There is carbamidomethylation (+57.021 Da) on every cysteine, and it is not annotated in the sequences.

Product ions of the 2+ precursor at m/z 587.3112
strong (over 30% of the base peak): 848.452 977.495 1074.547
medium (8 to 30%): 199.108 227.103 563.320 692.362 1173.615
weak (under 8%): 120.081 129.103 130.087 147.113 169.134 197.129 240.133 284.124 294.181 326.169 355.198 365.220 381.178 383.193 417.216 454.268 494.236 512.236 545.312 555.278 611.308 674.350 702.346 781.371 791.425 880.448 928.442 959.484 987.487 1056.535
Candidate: VPEGVEPTAFK - 99%
Chemical formula: C54H84N12O17 | Calculated mass: 1172.6077 Da | Precursor error: +0.1 ppm | Bond coverage: 9 of 10
Assigned peaks: y1 (147.11), y2 (294.18), y3 (365.22), y5 (563.32), y6 (692.36), y7 (791.43), y8 (848.45), y9 (977.50), y10 (1074.55), b2 (197.13), b3 (326.17), b4 (383.19), b6 (611.31), b9 (880.45), y1-18 (129.10), y1-17 (130.09), y5-18 (545.31), y6-18 (674.35), y9-18 (959.48), y10-18 (1056.54), a2 (169.13), a4 (355.20), precursor (1173.62), internal PT (199.11), internal PE (227.10), internal PEG (284.12), internal PTAF (417.22), internal PEGVE (512.24), F immonium (120.08)

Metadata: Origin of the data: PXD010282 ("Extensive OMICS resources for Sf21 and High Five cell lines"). Species listed for the study: Spodoptera frugiperda and Trichoplusia ni. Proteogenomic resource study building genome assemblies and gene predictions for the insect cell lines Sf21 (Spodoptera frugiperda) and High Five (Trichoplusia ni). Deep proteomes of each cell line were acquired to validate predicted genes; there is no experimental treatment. Sample conditions: strain: High Five; material: cells; extract: tryptic peptides, high pH reversed-phase prefractionated; method: MaxQuant Andromeda peak list, HCD FTMS. Enzyme used for proteolysis: trypsin. Note that fragments of known charge are reported as if singly charged.